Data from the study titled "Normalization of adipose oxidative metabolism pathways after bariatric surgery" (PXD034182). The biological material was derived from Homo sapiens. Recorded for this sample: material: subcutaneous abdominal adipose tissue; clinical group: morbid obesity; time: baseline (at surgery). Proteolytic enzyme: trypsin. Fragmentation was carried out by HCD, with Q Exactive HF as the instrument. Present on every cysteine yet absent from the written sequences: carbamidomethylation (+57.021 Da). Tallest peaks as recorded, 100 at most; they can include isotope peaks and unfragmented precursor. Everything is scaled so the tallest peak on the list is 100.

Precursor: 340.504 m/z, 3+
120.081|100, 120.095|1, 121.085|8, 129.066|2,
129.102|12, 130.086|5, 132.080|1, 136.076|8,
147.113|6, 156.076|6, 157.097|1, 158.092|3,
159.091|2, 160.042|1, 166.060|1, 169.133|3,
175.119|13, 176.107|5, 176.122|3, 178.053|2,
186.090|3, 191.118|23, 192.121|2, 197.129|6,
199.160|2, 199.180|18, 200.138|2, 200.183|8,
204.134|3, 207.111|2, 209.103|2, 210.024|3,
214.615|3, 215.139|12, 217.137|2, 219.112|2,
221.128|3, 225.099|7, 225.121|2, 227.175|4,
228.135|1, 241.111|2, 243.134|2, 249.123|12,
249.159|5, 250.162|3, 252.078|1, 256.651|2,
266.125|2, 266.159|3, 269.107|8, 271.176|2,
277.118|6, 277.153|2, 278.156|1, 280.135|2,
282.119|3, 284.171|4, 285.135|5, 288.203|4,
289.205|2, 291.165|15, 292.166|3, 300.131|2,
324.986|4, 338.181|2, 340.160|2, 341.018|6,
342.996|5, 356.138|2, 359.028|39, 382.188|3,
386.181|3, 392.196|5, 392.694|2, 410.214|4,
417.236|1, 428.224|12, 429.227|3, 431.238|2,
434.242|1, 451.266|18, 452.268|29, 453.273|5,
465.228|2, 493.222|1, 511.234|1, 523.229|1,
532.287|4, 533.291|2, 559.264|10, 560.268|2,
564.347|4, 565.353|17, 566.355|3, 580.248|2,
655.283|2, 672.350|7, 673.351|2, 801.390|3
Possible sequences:
  AFELMHSGK	very strong, 99%
Modified residues: none | Monoisotopic mass: 1018.4906 Da | Backbone bonds with an ion: 7 of 8 | Protein's organism: Homo sapiens | Order not shown by the fragments: A1-F2
Fragment assignments: 147.113 = y1 | 204.134 = y2 | 291.165 = y3 | 428.224 = y4 | 214.615 = y4 2+ | 559.264 = y5 | 280.135 = y5 2+ | 672.350 = y6 | 801.390 = y7 | 219.112 = b2 | 129.102 = y1-H2O | 130.086 = y1-NH3 | 410.214 = y4-H2O | 392.196 = y7-H2O 2+ | 191.118 = a2 | 282.119 = internal HSG | 356.138 = internal MHS | 382.188 = internal LMH | 511.234 = internal ELMH | 120.081 = immonium F | 121.085 = immonium F isotope | 192.121 = a2 isotope | 292.166 = y3 isotope | 392.694 = y7-H2O 2+ isotope | 429.227 = y4 isotope | 560.268 = y5 isotope | 673.351 = y6 isotope